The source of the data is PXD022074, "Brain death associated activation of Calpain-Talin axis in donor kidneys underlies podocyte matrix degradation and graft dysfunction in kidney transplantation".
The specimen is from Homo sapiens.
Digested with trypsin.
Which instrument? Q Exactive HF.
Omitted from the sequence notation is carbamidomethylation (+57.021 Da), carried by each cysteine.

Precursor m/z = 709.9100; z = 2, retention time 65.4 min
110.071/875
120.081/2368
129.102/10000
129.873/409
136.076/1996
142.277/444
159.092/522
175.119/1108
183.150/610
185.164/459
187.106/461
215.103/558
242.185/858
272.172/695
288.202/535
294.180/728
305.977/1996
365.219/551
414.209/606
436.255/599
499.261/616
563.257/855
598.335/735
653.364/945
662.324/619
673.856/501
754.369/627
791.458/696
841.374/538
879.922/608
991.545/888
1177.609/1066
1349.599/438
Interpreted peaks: {"120.081": "immonium F", "129.102": "y1-H2O", "159.092": "immonium W", "242.185": "b2", "294.180": "y2", "365.219": "y3", "436.255": "y4", "653.364": "y11^2", "791.458": "y7", "991.545": "y9", "1177.609": "y10"}
Leading candidate: IKWAEELIAAFK
Posterior probability: 90%
Modifications: none; Elemental formula: C69H107N15O17; Calculated monoisotopic mass: 1417.7969 Da; Precursor mass error: +6.0 ppm; Intensity explained: 54%; Cleavages seen: 7 of 11; Protein match: Citramalyl-CoA lyase, mitochondrial (CLYBL, Q8N0X4); Protein's organism: Homo sapiens; Precursor neutral mass: 1417.805 Da; Order not fixed by the main ion series: A4-E5, E6-I8, F11-K12